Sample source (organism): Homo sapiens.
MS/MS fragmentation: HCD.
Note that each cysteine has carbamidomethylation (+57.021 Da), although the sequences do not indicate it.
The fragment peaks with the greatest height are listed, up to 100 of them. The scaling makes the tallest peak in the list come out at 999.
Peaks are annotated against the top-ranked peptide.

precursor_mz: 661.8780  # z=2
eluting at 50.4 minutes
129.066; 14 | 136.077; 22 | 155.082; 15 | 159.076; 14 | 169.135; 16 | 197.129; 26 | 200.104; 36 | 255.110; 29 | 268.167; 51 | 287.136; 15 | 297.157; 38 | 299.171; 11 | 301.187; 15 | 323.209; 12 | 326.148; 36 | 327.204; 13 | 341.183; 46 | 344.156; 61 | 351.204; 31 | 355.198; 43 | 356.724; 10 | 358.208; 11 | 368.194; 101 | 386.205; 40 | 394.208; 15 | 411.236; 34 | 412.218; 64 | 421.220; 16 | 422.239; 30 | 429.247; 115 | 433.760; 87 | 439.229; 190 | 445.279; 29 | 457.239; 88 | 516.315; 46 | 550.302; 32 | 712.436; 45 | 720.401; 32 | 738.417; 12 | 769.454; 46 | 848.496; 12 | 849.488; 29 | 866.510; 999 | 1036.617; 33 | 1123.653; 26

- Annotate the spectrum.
  y9 at 866.51, b6-H2O at 439.23, a6 at 429.25, b6 at 457.24, y9^2+ at 433.76, b5 at 344.16, internal GLP at 268.17, y8 at 769.45, y5 at 516.32, y7 at 712.44, internal SGLP at 355.20, b5-H2O at 326.15, b3 at 200.10, y11 at 1036.62, internal PGPVAQ at 550.30, internal PGPV at 351.20, internal PGPVA at 422.24, y9-NH3 at 849.49, y4 at 445.28, y12 at 1123.65, internal PV at 197.13, internal PV-CO at 169.14, internal PG at 155.08, b4 at 287.14, b2 at 129.07, internal AS at 159.08, internal VAQ at 299.17, y7^2+ at 356.72

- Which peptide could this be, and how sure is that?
  GAASGLPGPVAQGLK
ID confidence: 0.99

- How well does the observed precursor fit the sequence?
  Using the theoretical m/z of 661.8750, one obtains an error of +4.6 ppm.

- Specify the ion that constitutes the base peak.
  The signal at m/z 866.510 is annotated y9: the last 9 residues (PGPVAQGLK), charge 1+.

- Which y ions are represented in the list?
  y4, y5, y7, y8, y9, y11 and y12.

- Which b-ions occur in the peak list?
  b2, b3, b4, b5 and b6.